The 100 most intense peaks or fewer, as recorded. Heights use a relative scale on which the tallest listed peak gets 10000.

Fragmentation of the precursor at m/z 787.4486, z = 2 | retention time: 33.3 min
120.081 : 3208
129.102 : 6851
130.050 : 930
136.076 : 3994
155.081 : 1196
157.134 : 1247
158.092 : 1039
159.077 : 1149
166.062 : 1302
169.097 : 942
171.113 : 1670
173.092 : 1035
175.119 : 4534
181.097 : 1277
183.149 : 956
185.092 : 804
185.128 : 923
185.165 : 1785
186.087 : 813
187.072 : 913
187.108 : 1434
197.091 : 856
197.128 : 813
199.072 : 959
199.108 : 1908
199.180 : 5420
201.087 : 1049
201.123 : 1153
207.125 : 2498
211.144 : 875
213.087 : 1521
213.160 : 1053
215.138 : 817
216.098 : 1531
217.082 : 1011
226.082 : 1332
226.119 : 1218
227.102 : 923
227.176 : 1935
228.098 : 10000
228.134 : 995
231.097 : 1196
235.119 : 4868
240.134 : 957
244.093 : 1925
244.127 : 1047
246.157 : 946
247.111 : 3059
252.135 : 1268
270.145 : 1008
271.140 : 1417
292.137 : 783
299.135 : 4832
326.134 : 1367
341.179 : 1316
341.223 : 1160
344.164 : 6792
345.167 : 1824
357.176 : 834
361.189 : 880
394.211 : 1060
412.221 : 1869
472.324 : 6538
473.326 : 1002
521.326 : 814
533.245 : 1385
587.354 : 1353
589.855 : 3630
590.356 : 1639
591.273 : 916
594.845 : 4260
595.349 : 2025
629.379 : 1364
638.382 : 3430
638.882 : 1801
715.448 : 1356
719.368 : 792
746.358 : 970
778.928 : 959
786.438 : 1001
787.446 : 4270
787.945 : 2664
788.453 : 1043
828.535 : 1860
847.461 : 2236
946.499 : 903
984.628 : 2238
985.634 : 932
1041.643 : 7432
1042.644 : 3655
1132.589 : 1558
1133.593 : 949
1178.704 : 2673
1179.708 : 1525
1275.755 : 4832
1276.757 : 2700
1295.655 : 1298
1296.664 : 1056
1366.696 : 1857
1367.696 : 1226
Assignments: 175.119 (y1 +R), 246.157 (y2 +A), 472.324 (y4 +LI), 587.354 (y5 +D), 715.448 (y6 +K), 828.535 (y7 +L), 984.628 (y9 +GV), 1041.643 (y10 +G), 521.326 (y10++), 1178.704 (y11 +H), 589.855 (y11++), 1275.755 (y12 +P), 638.382 (y12++), 228.098 (b2 +[Acetyl]-AN), 299.135 (b3 +A), 533.245 (b5 +PH), 746.358 (b8 +GGV), 158.092 (y1-NH3), 629.379 (y12-H2O++), 271.140 (a3), 778.928 (precursor-NH3++), 787.446 (precursor++), 473.326 (y4 isotope), 590.356 (y11++ isotope), 638.882 (y12++ isotope), 787.945 (precursor++ isotope), 788.453 (precursor++ 2nd isotope), 985.634 (y9 isotope), 1042.644 (y10 isotope), 1179.708 (y11 isotope), 1276.757 (y12 isotope)
Top hit: [Acetyl]-ANAPHGGVLKDLIAR, medium / [Acetyl]-ANAPHGGVLKDLLAR, very low
Neutral mass: 1572.883 Da

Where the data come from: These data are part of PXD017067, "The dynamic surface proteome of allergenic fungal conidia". Sample conditions: organism: Alternaria alternata; material: resting conidia. The protein sample was treated with trypsin for digestion. The mass spectrometer used for acquisition was Q Exactive.